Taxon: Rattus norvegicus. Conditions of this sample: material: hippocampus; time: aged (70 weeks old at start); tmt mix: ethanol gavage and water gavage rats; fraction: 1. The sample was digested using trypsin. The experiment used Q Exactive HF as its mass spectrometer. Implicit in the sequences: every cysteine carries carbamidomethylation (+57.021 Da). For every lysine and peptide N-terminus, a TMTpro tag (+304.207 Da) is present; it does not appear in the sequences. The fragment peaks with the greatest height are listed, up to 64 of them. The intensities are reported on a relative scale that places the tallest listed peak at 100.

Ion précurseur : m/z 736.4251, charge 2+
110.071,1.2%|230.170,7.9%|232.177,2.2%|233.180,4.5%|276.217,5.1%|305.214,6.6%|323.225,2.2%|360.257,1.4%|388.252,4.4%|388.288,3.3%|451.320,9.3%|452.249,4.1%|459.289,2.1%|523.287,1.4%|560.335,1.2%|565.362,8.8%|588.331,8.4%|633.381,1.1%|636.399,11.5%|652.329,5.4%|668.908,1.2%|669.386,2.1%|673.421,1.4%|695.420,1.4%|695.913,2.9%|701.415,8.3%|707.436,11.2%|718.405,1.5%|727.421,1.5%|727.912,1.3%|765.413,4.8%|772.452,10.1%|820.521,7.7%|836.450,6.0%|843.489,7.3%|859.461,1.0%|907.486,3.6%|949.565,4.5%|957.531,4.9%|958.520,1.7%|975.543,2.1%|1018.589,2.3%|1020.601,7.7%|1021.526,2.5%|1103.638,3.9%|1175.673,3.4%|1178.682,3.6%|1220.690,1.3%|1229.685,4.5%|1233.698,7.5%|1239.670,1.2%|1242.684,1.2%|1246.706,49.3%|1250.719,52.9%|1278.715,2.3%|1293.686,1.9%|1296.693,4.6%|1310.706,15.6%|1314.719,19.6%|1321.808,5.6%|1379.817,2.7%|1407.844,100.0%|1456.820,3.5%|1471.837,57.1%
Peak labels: 451.320 (y1), 565.362 (y2), 636.399 (y3), 707.436 (y4), 820.521 (y5), 949.565 (y6), 1020.601 (y7), 452.249 (b1), 523.287 (b2), 652.329 (b3), 765.413 (b4), 836.450 (b5), 907.486 (b6), 1021.526 (b7), 459.289 (b2-64), 588.331 (b3-64), 701.415 (b4-64), 772.452 (b5-64), 843.489 (b6-64), 957.531 (b7-64), 727.421 (precursor-18^2), 727.912 (precursor-17^2), 1471.837 (precursor), 305.214 (intact tag)
Top hit: M(ox)AELAANK [almost certain, 99%]
PTMs: oxidation on M1 | Elemental formula: C51[13C]14H112N12[15N]4O19S | Calculated mass: 1470.8361 Da | Precursor error: -0.3 ppm | Intensity explained: 37% | Bonds covered: 7 of 7 | Protein: Spectrin beta chain, non-erythrocytic 2 (Sptbn2, Q9QWN8) | Position in protein: 1323-1330 | Measured neutral mass: 1470.836 Da | Termini: one end was not made by the enzyme